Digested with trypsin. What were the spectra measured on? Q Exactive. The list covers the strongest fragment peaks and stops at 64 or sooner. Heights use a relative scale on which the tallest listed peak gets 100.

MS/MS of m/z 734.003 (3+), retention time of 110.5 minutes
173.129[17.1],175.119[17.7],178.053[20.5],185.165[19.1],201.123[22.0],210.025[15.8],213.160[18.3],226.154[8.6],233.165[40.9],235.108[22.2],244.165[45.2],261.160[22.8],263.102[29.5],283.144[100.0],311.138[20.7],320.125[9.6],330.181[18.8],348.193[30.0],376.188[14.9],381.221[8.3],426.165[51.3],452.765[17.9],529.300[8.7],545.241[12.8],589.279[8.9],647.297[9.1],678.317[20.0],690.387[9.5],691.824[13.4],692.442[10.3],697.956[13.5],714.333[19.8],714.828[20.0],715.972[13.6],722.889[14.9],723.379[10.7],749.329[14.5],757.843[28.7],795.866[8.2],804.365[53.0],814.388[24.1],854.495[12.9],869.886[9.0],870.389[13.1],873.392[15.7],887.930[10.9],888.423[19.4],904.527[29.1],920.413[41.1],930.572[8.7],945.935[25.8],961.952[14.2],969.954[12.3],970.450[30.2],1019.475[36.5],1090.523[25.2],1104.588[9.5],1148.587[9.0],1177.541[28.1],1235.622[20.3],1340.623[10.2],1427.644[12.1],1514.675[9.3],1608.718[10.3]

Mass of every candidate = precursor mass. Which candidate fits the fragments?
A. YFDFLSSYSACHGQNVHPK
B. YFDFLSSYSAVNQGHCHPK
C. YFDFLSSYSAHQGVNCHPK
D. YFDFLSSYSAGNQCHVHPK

(B)

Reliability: 0.99
Fragment matches: [(283.144, "a2"), (426.165, "b3"), (244.165, "y2"), (920.413, "y8"), (1019.475, "y9"), (348.193, "int FLS"), (757.843, "y14^2"), (1177.541, "y11"), (1090.523, "y10"), (814.388, "y15^2"), (311.138, "b2"), (678.317, "y6"), (714.828, "y13^2 iso1"), (714.333, "y13^2"), (888.423, "y16^2 iso1"), (330.181, "int FLS-H2O"), (376.188, "int DFL"), (749.329, "y14-NH3^2"), (1427.644, "y13"), (887.930, "y16^2"), (1340.623, "y12"), (1514.675, "y14"), (589.279, "y11^2"), (226.154, "y2-H2O"), (381.221, "y3")]